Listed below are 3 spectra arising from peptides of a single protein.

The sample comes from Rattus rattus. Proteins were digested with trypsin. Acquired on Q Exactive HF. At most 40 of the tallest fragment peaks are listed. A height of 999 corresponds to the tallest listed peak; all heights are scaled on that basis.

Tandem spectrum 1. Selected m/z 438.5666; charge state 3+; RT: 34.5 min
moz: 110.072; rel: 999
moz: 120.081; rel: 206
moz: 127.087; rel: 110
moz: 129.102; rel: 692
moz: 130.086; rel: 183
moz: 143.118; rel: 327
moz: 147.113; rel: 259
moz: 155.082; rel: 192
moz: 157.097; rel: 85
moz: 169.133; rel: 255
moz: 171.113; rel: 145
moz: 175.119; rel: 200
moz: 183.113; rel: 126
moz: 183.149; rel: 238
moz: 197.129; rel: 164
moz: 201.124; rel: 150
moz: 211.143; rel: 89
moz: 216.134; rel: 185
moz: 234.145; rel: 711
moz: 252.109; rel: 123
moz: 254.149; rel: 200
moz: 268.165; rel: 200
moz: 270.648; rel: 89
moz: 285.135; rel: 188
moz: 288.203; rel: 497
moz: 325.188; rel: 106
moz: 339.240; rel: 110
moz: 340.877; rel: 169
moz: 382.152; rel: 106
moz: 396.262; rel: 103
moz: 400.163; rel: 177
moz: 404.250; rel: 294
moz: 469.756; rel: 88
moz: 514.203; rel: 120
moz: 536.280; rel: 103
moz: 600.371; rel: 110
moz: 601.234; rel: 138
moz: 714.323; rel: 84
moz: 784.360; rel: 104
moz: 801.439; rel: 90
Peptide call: LDFHNSPVGISK (firm, 99%)
Assigned peaks: y1+ +K (147.11); y2+ +S (234.15); y4+ +GI (404.25); y6+ +PV (600.37); y8+ +NS (801.44); y9++ +H (469.76); b6+ (714.32); y1-H2O+ (129.10); y1-NH3+ (130.09); y2-H2O+ (216.13); a2+ (201.12); internal-PVG (254.15); internal-DFH (400.16); internal-DFHN (514.20); immonium H (110.07); immonium F (120.08)

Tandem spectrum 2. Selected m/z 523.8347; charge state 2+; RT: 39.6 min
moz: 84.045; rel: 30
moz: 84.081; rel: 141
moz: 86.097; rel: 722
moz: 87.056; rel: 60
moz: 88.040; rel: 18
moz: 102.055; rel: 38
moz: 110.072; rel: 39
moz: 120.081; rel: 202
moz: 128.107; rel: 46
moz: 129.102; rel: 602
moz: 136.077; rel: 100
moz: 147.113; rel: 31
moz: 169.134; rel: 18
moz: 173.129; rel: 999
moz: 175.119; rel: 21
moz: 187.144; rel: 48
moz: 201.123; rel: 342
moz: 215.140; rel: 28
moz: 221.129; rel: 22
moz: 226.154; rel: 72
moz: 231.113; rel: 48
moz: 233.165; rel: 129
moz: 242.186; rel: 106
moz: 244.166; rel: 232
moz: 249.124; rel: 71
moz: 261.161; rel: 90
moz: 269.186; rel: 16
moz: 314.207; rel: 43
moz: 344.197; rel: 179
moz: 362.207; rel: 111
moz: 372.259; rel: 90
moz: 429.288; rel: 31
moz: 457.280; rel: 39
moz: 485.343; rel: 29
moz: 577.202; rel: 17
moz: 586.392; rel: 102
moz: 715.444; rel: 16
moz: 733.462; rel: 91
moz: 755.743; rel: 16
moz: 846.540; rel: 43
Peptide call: SILFTIKPK (firm, 99%)
Assigned peaks: y1+ +K (147.11); y2+ +P (244.17); y3+ +K (372.26); y4+ +I (485.34); y5+ +T (586.39); y6+ +F (733.46); y7+ +L (846.54); b2+ +SI (201.12); b3+ +L (314.21); y1-H2O+ (129.10); y2-H2O+ (226.15); y6-H2O+ (715.44); a2+ (173.13); internal-TI-CO (187.14); internal-TI (215.14); internal-FT-CO (221.13); internal-FT-H2O (231.11); internal-LF-CO (233.17); internal-IK (242.19); internal-FT (249.12); internal-LF (261.16); internal-LFT-H2O (344.20); internal-LFT (362.21); immonium K-NH3 (84.08); immonium L/I (86.10); immonium F (120.08)

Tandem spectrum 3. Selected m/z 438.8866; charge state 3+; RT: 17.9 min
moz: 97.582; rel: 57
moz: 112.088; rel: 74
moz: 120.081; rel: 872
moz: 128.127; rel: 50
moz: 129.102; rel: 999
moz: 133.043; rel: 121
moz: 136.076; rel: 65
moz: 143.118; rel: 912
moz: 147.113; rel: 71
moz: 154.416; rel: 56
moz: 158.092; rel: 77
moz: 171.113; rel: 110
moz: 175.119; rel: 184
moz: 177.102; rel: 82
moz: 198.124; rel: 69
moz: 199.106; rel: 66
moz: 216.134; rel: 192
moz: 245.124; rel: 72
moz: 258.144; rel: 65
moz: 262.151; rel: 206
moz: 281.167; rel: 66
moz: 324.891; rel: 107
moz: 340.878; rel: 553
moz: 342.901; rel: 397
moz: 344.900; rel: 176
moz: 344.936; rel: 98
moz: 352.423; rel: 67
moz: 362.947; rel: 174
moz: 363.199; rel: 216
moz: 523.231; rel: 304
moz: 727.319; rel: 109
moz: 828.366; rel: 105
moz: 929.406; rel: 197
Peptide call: GISKTTGFC[+57.0215]TSR (firm, 99%)
Assigned peaks: y1+ +R (175.12); y2+ +S (262.15); y3+ +T (363.20); y4+ +C[+57.0215] (523.23); y6+ +GF (727.32); y7+ +T (828.37); y8+ +T (929.41); b2+ +GI (171.11); b3+ +S (258.14); y1-NH3+ (158.09); y2-NH3+ (245.12); a2+ (143.12); internal-SK-H2O (198.12); internal-SK (216.13); immonium R-NH3 (112.09); immonium F (120.08); immonium C(cam) (133.04)

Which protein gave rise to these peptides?
Collagen alpha-1(XI) chain (Col11a1, P20909, Rattus norvegicus).